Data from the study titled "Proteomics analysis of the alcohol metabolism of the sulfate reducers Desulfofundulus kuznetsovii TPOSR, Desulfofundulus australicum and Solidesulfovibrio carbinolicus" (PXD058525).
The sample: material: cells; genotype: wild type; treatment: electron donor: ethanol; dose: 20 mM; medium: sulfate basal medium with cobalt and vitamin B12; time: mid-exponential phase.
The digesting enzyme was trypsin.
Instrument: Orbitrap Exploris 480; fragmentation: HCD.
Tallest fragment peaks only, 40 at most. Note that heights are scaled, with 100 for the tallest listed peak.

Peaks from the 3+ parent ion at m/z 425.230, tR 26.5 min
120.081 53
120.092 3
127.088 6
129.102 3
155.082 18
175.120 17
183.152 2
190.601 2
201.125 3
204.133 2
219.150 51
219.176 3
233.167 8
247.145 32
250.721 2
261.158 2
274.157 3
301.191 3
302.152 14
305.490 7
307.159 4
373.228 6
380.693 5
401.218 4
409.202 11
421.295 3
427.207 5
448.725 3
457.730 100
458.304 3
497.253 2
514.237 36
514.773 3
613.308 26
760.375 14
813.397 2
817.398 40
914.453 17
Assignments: 457.730 = y8++, 120.081 = F immonium, 219.150 = a2+, 817.398 = y7+, 514.237 = y4+, 247.145 = b2+, 613.308 = y5+, 155.082 = PG internal, 914.453 = y8+, 175.120 = y1+, 760.375 = y6+, 302.152 = PGF internal, 409.202 = y7++, 305.490 = y8+++, 127.088 = PG-CO internal, 380.693 = y6++, 427.207 = y3+, 401.218 = PGFV internal, 307.159 = y5++, 448.725 = y8-H2O++
Best match: VFLPGFVSHDR
How sure: 0.99
Alternatives: n/a
Modifications: none | Intensity explained: 89% | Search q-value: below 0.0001 | Measured neutral mass: 1272.668 Da